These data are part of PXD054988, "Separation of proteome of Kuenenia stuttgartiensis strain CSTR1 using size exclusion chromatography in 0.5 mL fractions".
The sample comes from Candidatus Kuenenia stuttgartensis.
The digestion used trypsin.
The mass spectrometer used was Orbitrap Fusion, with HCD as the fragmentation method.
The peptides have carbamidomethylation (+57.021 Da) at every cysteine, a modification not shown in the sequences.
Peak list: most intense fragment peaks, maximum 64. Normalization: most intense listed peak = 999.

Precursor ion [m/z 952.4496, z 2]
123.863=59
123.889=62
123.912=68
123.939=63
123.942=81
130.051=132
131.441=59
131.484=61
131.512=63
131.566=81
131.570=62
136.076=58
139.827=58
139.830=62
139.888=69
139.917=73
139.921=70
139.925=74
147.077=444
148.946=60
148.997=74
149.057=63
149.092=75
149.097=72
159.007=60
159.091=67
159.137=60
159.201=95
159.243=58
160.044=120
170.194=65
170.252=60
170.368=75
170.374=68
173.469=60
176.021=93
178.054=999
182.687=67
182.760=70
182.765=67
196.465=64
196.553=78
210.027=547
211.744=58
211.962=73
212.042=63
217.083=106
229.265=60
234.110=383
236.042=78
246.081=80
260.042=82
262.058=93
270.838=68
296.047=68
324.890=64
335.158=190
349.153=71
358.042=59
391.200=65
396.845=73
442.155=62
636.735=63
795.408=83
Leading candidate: GIIGYQYVESDGSTVTSQ - low, 60%
Measured neutral mass: 1902.885 Da
Peaks accounted for:
m/z 147.08: y1
m/z 234.11: y2
m/z 335.16: y3
m/z 795.41: b7
m/z 130.05: y1-NH3
m/z 217.08: y2-NH3
m/z 349.15: int GYQ
m/z 391.20: int QYV
m/z 136.08: imm. Y